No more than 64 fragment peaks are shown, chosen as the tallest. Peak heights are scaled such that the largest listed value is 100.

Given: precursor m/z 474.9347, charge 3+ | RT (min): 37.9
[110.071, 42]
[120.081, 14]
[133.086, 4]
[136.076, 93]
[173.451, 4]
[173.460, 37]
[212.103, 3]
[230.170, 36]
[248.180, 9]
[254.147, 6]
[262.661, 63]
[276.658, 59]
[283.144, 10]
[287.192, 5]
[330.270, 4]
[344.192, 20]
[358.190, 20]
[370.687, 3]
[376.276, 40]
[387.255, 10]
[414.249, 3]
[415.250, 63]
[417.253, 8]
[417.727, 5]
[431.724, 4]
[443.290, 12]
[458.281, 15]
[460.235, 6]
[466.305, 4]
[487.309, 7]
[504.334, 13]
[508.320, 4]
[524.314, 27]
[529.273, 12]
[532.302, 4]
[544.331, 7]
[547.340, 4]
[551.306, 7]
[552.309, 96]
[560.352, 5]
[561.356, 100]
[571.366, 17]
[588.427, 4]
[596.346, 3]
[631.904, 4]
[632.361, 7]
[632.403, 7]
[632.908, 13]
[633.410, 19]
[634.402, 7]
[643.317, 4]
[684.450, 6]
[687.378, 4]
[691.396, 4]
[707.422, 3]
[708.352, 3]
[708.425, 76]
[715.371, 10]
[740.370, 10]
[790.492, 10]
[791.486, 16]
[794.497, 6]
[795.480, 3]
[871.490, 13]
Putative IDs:
- (tmt)-GQHYFGQK(tmt) (99%)
Modified residues: a TMT 6/10/11-plex tag on the N-terminus and a TMT 6/10/11-plex tag on K8 | Intensity explained: 66% | Backbone bonds with an ion: 7 of 7 | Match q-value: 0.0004 | Protein's organism: Homo sapiens | Order not shown by the fragments: none
Ion assignments: immonium H 110.071, immonium F 120.081, immonium Y 136.076, intact tag 230.170, b_3++ 276.658, b_1 287.192, b_4++ 358.190, y_1 376.276, a_2 387.255, b_2 415.250, b_5++ 431.724, b_6++ 460.235, y_2-NH3 487.309, y_2 504.334, a_3 524.314, y_3-NH3 544.331, b_3 552.309, y_3 561.356, a_4 687.378, y_4-NH3 691.396, y_4 708.425, b_4 715.371, y_5 871.490

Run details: Taxonomy: Homo sapiens. Experimental condition: material: sperm from semen; clinical group: normal. Enzyme used for proteolysis: trypsin. The instrument was Orbitrap Fusion, and the fragmentation method was HCD.